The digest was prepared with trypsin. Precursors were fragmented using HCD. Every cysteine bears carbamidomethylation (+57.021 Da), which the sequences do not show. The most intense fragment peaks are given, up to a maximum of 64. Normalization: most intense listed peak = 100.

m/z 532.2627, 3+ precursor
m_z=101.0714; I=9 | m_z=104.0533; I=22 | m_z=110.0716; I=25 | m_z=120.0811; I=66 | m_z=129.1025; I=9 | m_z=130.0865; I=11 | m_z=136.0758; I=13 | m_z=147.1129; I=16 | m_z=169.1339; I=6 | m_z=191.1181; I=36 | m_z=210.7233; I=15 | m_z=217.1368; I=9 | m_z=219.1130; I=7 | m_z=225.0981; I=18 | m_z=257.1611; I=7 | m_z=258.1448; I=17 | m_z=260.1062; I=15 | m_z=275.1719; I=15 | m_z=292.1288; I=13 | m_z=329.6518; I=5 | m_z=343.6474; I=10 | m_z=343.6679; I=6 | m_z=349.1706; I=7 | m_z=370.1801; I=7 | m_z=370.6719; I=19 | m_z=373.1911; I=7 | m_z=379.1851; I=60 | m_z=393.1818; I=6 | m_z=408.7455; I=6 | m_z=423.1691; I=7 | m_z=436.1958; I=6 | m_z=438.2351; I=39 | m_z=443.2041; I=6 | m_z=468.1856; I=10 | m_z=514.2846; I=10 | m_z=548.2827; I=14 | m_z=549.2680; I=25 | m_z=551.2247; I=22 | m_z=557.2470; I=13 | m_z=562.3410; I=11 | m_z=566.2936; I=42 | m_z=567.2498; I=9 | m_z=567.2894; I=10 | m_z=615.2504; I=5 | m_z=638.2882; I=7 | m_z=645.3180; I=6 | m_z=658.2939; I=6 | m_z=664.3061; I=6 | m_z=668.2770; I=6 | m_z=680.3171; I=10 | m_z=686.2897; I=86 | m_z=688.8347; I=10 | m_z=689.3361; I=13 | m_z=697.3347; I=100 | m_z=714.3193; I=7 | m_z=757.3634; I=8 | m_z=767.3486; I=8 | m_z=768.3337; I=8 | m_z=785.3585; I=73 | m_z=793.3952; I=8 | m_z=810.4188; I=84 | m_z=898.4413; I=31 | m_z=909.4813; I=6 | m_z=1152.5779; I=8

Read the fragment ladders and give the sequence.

For the precursor at m/z 532.2627 in charge state 3+, the neutral mass is 1593.766 Da.

The y series is read from the C-terminus and starts from water plus a proton (19.018):
y1 147.1129: +128.0951 = K
y2 275.1719: +128.0590 = Q
y3 438.2351: +163.0632 = Y
y4 566.2936: +128.0585 = Q
y5 697.3347: +131.0411 = M
y6 810.4188: +113.0841 = L/I
y7 909.4813: +99.0625 = V
y9 1152.5779: +243.0966 = possibly D + Q, or E + N, or G + W (order not shown)
Last y ion to whole peptide (MH+): 442.20 = an unread stretch

b ions: N-terminus first, starting mass one proton (1.007):
b2 219.1130: +218.1057 = possibly A + F (order not shown)
b4 443.2041: +224.0911 = possibly H + S (order not shown)
b5 557.2470: +114.0429 = N
b6 686.2897: +129.0427 = E
b7 785.3585: +99.0688 = V
b8 898.4413: +113.0828 = L/I

That gives {218.1057}{224.0911}NEVLMQYQK; these steps do not settle the rest. L is written for L/I.

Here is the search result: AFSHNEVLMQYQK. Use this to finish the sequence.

AF weighs 218.106, for the gap of 218.1057.
SH weighs 224.091, for the gap of 224.0911.
Peptide mass: 1593.761 Da (calculated).

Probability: 99%
Fragment ions: 147.1129 (y1), 275.1719 (y2), 438.2351 (y3), 566.2936 (y4), 697.3347 (y5), 349.1706 (y5^2+), 810.4188 (y6), 909.4813 (y7), 1152.5779 (y9), 645.3180 (y10^2+), 688.8347 (y11^2+), 219.1130 (b2), 443.2041 (b4), 557.2470 (b5), 686.2897 (b6), 343.6474 (b6^2+), 785.3585 (b7), 393.1818 (b7^2+), 898.4413 (b8), 129.1025 (y1-H2O), 130.0865 (y1-NH3), 257.1611 (y2-H2O), 258.1448 (y2-NH3), 548.2827 (y4-H2O), 549.2680 (y4-NH3), 793.3952 (y6-NH3), 668.2770 (b6-H2O), 767.3486 (b7-H2O), 768.3337 (b7-NH3), 191.1181 (a2), 658.2939 (a6), 757.3634 (a7), 225.0981 (int. SH), 260.1062 (int. MQ), 292.1288 (int. QY), 373.1911 (int. LMQ), 423.1691 (int. MQY), 468.1856 (int. SHNE), 551.2247 (int. MQYQ), 101.0714 (imm Q), 104.0533 (imm M), 110.0716 (imm H), 120.0811 (imm F), 136.0758 (imm Y), 689.3361 (y11^2+ M+1)